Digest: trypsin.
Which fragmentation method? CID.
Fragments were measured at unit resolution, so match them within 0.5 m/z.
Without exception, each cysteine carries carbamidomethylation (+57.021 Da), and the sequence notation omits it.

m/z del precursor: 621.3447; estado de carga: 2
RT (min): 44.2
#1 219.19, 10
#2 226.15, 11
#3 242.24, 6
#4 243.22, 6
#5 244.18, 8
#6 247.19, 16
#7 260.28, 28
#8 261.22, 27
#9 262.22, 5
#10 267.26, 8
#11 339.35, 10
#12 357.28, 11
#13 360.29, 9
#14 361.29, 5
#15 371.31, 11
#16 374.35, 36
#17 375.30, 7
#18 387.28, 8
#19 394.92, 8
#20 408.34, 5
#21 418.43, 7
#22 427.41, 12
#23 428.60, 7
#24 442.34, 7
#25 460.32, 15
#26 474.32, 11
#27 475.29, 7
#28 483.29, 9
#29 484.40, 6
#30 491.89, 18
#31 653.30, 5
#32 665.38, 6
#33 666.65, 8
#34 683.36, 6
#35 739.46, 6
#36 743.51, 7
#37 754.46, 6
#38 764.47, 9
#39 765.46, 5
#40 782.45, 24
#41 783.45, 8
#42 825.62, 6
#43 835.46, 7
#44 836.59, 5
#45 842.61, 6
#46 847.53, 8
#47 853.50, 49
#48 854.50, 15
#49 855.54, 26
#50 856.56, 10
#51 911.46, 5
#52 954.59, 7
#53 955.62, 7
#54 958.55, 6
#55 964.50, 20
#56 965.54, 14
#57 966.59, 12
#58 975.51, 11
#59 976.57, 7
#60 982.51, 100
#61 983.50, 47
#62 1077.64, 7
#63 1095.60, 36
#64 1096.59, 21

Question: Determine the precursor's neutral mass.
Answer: 1240.675 Da, found by subtracting 1.00728 from the m/z and multiplying the difference by 2.

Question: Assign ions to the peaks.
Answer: 260.28 y2, 460.32 y4, 855.54 y8, 387.28 b3, 683.36 b6, 782.45 b7, 853.50 b8, 427.41 b8(2+), 982.51 b9, 491.89 b9(2+), 1095.60 b10, 242.24 y2-H2O, 243.22 y2-NH3, 371.31 y3-H2O, 442.34 y4-H2O, 665.38 b6-H2O, 764.47 b7-H2O, 835.46 b8-H2O, 964.50 b9-H2O, 1077.64 b10-H2O, 754.46 a7, 954.59 a9, 783.45 b7+i, 854.50 b8+i, 856.56 y8+i, 983.50 b9+i, 1096.59 b10+i

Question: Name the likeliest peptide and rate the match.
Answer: ETRPQAVAELK (very high, 99%)

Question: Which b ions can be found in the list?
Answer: b3, b6, b7, b8, b9 and b10.

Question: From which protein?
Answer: Tetratricopeptide repeat protein (B9G79_18020, A0A1Z3NCX8, Bdellovibrio bacteriovorus), residues 63 to 73.